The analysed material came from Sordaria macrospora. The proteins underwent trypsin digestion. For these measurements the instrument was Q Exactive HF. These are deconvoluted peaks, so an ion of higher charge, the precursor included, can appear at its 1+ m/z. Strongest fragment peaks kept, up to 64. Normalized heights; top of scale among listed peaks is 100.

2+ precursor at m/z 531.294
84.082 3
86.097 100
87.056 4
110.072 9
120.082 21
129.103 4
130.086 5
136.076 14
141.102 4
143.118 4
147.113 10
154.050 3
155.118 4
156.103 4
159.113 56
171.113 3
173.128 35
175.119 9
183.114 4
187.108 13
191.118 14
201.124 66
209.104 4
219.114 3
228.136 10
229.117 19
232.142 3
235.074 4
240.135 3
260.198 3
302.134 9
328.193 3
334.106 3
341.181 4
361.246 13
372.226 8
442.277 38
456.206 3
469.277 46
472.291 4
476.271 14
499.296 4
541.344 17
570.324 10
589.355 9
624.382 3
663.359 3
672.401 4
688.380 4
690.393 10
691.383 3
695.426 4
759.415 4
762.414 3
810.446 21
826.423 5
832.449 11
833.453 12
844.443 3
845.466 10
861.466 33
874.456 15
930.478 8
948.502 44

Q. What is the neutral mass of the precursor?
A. In daltons, 1060.573, from (m/z − 1.00728) × 2.

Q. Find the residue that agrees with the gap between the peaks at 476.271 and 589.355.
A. A gap of 113.084 fits leucine or isoleucine (L/I), residue mass 113.084.

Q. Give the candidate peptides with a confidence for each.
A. LSGNTLDTLK
How sure: near certain, 99%

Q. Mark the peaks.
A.
84.082 → immonium K-NH3
86.097 → immonium L/I
87.056 → immonium N
129.103 → y1-H2O
130.086 → y1-NH3
147.113 → y1
173.128 → a2
183.114 → b2-H2O
201.124 → b2
229.117 → int LD
240.135 → b3-H2O
260.198 → y2
361.246 → y3
456.206 → b5-NH3
476.271 → y4
589.355 → y5
672.401 → y6-H2O
690.393 → y6
844.443 → y8-NH3
861.466 → y8
930.478 → y9-H2O
948.502 → y9

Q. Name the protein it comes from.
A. Tricalbin (SMACR_02980, A0A8S8ZX74), residues 1023 to 1032.

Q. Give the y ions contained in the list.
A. y1, y2, y3, y4, y5, y6, y8 and y9.

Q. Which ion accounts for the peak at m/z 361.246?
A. Ion: y3. m/z: 361.246. Corresponds to the last 3 residues (TLK), charge 1+.